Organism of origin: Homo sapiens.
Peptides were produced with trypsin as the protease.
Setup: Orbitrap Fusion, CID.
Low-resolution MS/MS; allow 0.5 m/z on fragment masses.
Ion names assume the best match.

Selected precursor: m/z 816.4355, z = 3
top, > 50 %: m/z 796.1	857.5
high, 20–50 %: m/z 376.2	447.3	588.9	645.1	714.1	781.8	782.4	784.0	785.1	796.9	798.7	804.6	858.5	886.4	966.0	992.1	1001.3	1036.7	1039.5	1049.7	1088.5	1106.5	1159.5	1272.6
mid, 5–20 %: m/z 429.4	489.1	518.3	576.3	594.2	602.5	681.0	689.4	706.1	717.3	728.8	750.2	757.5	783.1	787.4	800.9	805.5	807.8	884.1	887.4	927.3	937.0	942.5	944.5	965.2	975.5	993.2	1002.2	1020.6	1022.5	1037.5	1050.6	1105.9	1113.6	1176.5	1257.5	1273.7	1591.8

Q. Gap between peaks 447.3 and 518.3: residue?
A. The gap is 71.0, which matches alanine (A), residue mass 71.0.

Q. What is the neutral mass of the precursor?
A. 2446.285 Da, from (m/z − 1.00728) × 3.

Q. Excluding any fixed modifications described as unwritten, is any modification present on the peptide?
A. Yes. Modification list: a TMT 6/10/11-plex tag on K20.

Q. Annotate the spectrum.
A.
376.2 → y1 +K(tmt)
447.3 → y2 +A
518.3 → y3 +A
857.5 → y6 +PEI
1020.6 → y7 +Y
728.8 → y11++
1049.7 → y17++
1106.5 → y18++ +L
714.1 → b13++
796.1 → b14++ +Y
1001.3 → b18++
1036.7 → b19++ +A
689.4 → b6-NH3
429.4 → y6++ or y2-H2O
992.1 → y16++ or b18-H2O++
858.5 → y6 13C

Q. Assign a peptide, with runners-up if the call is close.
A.
- VHLDIQVGEHANNYPEIAAK(tmt) (prob. 99%)

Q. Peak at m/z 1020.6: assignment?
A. m/z 1020.6 is due to y7, that is, the last 7 residues (YPEIAAK), charge 1+.

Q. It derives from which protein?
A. Transmembrane emp24 domain-containing protein 4 (TMED4, Q7Z7H5), residues 131 to 150.

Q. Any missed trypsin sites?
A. Missed cleavages: none.